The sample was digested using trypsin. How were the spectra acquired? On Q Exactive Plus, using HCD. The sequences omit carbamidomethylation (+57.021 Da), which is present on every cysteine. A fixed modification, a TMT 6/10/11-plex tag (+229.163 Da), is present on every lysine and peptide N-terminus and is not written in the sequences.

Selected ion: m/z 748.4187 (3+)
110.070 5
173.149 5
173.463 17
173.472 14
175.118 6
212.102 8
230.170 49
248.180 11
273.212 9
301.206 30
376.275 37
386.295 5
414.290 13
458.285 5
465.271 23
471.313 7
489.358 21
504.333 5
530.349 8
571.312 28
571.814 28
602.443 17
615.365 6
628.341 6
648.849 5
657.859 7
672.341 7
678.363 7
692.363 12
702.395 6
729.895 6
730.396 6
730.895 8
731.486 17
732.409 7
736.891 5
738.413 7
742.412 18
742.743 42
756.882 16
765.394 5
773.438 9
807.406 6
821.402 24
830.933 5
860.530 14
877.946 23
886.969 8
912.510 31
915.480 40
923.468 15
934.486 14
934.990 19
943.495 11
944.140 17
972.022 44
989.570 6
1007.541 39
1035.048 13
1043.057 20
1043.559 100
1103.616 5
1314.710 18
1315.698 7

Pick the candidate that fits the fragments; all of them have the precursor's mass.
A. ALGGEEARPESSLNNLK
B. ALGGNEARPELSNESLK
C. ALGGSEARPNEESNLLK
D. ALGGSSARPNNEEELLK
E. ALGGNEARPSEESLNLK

D
Matched ions (b and y): 10 for A, 10 for B, 13 for C, 24 for D and 10 for E.

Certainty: 99%
Annotation:
- y1 +K, 376.28
- y2 +L, 489.36
- y3 +L, 602.44
- y4 +E, 731.49
- y5 +E, 860.53
- y6 +E, 989.57
- y7 +N, 1103.62
- y9 +PN, 1314.71
- y9++, 657.86
- y14++, 886.97
- y15++ +G, 915.48
- y16++ +L, 972.02
- b1 +A, 301.21
- b2 +L, 414.29
- b3 +G, 471.31
- b5 +GS, 615.37
- b6 +S, 702.40
- b7 +A, 773.44
- b8++ +R, 465.27
- b12++, 692.36
- b13++ +E, 756.88
- b14++ +E, 821.40
- b15++ +L, 877.95
- b16++ +L, 934.49
- y9-H2O++, 648.85
- b8-NH3, 912.51
- a1, 273.21
- a2, 386.30
- precursor-H2O+++, 742.41
- precursor-NH3+++, 742.74
- internal PN, 212.10
- cleaved tag, 230.17
- b16++ isotope, 934.99